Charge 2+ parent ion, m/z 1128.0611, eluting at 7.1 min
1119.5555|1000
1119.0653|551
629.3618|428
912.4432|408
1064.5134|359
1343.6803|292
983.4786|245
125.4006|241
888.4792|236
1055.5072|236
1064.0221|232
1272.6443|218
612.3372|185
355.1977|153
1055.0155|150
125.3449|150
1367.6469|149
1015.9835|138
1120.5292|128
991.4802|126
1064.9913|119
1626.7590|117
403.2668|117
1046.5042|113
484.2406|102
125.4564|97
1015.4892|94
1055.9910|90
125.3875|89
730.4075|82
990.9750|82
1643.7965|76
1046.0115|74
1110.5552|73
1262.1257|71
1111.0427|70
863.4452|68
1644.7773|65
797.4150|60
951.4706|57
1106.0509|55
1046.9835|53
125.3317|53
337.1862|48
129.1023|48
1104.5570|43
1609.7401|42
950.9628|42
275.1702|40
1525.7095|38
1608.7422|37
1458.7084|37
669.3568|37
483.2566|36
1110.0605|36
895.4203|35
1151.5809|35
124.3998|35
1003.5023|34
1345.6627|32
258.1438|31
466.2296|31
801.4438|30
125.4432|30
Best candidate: KPEEKGQDAPATDSATPEKQK (almost certain)
Calculated monoisotopic mass: 2254.1077 Da; Error: -0.0 ppm; Share of listed intensity explained: 77%; Measured neutral mass: 2254.108 Da; Residues whose order the peaks leave open: P10-A11, P17-E18
Annotated peaks:
1119.5555: p-NH3 2+
1119.0653: p-H2O 2+
629.3618: y5
912.4432: b8
1343.6803: y13
983.4786: b9
888.4792: y8
1055.5072: y20-NH3 2+
1064.0221: y20 2+
1272.6443: y12
612.3372: b5
355.1977: b3
1055.0155: b20 2+
1367.6469: b13
1015.9835: y19 2+ 13C
991.4802: b19 2+ 13C
1626.7590: b16
403.2668: y3
1046.5042: b20-NH3 2+
484.2406: b4
1015.4892: y19 2+
730.4075: y6
990.9750: b19 2+
1643.7965: y16
1046.0115: b20-H2O 2+
797.4150: b7
951.4706: y18 2+ 13C
337.1862: b3-H2O
129.1023: y1-H2O
1104.5570: y10
1609.7401: b16-NH3
950.9628: y18 2+
275.1702: y2
1525.7095: b15
1608.7422: b16-H2O
1458.7084: y14
669.3568: b6
483.2566: internal PEKQ
895.4203: b8-NH3
1151.5809: b11
1003.5023: y9
258.1438: y2-NH3
466.2296: b4-H2O
801.4438: y7

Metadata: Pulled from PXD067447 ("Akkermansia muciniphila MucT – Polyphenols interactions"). Sample species: Akkermansia muciniphila ATCC BAA-835. For digestion, trypsin was used. Acquisition: HCD on Orbitrap Exploris 480.